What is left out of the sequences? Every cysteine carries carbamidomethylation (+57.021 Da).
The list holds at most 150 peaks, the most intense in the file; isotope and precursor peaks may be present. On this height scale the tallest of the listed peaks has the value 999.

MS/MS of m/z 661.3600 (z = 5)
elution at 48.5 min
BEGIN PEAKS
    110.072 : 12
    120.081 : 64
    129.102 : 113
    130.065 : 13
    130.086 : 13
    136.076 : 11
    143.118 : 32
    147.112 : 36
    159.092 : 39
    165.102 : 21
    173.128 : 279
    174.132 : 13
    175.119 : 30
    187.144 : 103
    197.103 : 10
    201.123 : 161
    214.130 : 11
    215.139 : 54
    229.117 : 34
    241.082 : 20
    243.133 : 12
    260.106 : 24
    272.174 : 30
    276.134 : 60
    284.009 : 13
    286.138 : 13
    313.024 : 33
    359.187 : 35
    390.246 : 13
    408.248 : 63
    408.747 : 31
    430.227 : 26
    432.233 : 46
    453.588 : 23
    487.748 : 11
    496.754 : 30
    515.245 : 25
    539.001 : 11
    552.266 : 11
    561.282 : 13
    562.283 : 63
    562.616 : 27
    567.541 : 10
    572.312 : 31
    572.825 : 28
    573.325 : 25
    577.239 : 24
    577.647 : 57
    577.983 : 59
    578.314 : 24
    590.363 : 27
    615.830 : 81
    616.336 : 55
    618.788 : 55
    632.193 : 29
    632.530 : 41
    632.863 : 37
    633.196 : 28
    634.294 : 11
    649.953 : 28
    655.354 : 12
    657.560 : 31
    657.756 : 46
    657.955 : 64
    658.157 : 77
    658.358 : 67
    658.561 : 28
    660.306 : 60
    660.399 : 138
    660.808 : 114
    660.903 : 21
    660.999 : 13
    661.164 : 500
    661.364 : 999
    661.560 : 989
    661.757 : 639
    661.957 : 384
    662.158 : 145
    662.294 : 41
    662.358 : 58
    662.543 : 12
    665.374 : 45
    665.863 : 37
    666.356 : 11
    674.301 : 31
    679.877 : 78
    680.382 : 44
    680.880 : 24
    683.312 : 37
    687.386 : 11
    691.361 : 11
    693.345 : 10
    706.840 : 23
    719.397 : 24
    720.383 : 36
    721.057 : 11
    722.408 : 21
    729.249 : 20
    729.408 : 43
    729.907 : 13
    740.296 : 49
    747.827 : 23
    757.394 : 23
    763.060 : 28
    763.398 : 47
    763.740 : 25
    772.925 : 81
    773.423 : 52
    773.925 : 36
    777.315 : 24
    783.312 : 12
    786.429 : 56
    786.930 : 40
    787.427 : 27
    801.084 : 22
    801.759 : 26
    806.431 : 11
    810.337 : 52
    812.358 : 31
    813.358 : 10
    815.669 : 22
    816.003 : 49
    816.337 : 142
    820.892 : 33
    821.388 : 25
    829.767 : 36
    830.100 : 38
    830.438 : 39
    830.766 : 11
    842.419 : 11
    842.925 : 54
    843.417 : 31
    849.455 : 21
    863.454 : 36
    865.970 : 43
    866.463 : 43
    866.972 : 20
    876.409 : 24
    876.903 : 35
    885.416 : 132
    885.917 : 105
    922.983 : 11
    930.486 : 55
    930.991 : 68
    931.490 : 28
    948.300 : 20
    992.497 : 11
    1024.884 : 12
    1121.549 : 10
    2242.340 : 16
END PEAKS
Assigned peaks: 175.119 [y1 +R]; 572.312 [y10^2+]; 615.830 [y11^2+ +S]; 679.877 [y12^2+ +K]; 453.588 [y12^3+]; 729.408 [y13^2+ +V]; 772.925 [y14^2+ +S]; 865.970 [y15^2+ +W]; 577.647 [y15^3+]; 930.486 [y16^2+ +E]; 658.358 [y17^3+ +I]; 763.060 [y20^3+ +ENA]; 829.767 [y22^3+ +SL]; 214.130 [b2 +GR]; 687.386 [b6]; 408.248 [b7^2+ +K]; 572.825 [b10^2+ +SLE]; 665.374 [b12^2+ +NA]; 786.429 [b14^2+ +IE]; 922.983 [b16^2+ +WS]; 720.383 [b19^3+ +VKS]; 197.103 [b2-17]; 657.560 [p-18^5+]; 657.756 [p-17^5+]; 661.164 [p^5+]; 120.081 [Imm-F]; 159.092 [Imm-W]; 408.747 [b7^2+ isotope]; 573.325 [b10^2+ isotope]; 577.983 [y15^3+ isotope]; 578.314 [y15^3+ 2nd isotope]; 616.336 [y11^2+ isotope]; 657.955 [p-17^5+ isotope]; 658.157 [p-17^5+ 2nd isotope]; 661.364 [p^5+ isotope]; 661.560 [p^5+ 2nd isotope]; 661.757 [p^5+ 3rd isotope]; 680.382 [y12^2+ isotope]; 680.880 [y12^2+ 2nd isotope]; 729.907 [y13^2+ isotope]; 763.398 [y20^3+ isotope]; 773.423 [y14^2+ isotope]; 773.925 [y14^2+ 2nd isotope]; 786.930 [b14^2+ isotope]; 787.427 [b14^2+ 2nd isotope]; 830.100 [y22^3+ isotope]; 830.438 [y22^3+ 2nd isotope]; 830.766 [y22^3+ 3rd isotope]; 930.991 [y16^2+ isotope]; 931.490 [y16^2+ 2nd isotope]
Best candidate: GRPKTFKSLENAIEWSVKSGQIRNLESAR via the M+1 peak, probability 85%
Mods: none
Calculated mass: 3300.7691 Da
Share of listed intensity explained: 55%
Backbone bonds with an ion: 14 of 28
Precursor neutral mass: 3301.764 Da (M+1 peak)
Stretches of unproven order: G1-R2, P3-F6, S8-L9, N11-A12, G20-A28

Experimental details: The sample analysed here came from Homo sapiens. Peptides were produced with trypsin as the protease. Fragmentation was done with HCD.